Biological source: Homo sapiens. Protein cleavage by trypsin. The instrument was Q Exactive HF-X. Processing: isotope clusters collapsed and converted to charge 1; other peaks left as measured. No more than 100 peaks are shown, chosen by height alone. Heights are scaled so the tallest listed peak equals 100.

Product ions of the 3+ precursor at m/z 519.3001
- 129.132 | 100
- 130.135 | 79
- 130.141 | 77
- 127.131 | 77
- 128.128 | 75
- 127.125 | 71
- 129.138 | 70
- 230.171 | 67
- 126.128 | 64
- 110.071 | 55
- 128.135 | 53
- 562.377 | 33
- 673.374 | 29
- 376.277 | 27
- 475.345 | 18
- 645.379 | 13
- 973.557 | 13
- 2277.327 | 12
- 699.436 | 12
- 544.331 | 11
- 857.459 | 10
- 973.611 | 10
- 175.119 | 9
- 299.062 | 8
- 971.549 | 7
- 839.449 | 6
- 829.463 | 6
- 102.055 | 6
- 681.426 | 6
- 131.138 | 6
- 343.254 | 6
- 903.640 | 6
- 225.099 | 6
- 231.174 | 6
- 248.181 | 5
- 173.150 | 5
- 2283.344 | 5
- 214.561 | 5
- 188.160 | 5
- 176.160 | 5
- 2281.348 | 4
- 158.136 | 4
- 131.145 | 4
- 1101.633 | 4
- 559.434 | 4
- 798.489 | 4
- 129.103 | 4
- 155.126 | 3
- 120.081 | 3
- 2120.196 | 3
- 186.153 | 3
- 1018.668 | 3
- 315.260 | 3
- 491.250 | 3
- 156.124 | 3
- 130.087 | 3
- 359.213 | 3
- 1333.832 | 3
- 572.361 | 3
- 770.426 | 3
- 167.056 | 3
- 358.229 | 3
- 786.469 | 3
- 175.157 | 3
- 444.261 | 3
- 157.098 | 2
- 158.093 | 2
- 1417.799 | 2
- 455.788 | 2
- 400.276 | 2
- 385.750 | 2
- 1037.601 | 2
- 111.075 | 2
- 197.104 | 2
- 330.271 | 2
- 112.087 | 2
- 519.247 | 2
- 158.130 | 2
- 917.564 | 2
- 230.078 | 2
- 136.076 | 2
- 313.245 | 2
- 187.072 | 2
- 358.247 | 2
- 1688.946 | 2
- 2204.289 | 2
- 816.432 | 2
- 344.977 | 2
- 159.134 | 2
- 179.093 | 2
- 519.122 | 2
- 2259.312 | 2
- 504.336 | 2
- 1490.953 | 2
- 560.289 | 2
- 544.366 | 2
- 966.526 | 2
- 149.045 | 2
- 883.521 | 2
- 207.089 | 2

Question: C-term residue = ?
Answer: K = lysine.

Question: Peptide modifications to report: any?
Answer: Yes. What should be reported: a TMT 6/10/11-plex tag on the N-terminus and a TMT 6/10/11-plex tag on K11.

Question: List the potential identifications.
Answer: [TMT6plex]-LGSGEPSHSVK[TMT6plex] [99%]

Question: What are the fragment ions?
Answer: 102.055: immonium E, 110.071: immonium H, 111.075: immonium H+i, 126.128: reporter, 127.125: reporter, 127.131: reporter, 128.128: reporter, 128.135: reporter, 129.132: reporter, 129.138: reporter, 130.135: reporter, 130.141: reporter, 131.138: reporter, 131.145: reporter, 187.072: int GE, 197.104: int SH-CO, 207.089: int SH-H2O, 225.099: int SH, 230.171: whole tag, 231.174: whole tag+i, 315.260: a1, 343.254: b1, 376.277: y1, 400.276: b2, 475.345: y2, 544.331: b4, 544.366: y3-H2O, 562.377: y3, 645.379: a5, 673.374: b5, 681.426: y4-H2O, 699.436: y4, 770.426: b6, 786.469: y5, 829.463: a7, 839.449: b7-H2O, 857.459: b7, 883.521: y6

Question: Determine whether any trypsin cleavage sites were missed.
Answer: Zero missed sites.

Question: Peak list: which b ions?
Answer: b1, b2, b4, b5, b6 and b7.

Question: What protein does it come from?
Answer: Arginyl-tRNA--protein transferase 1 (ATE1, O95260), residues 177 to 187.

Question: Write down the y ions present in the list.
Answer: y1, y2, y3, y4, y5 and y6.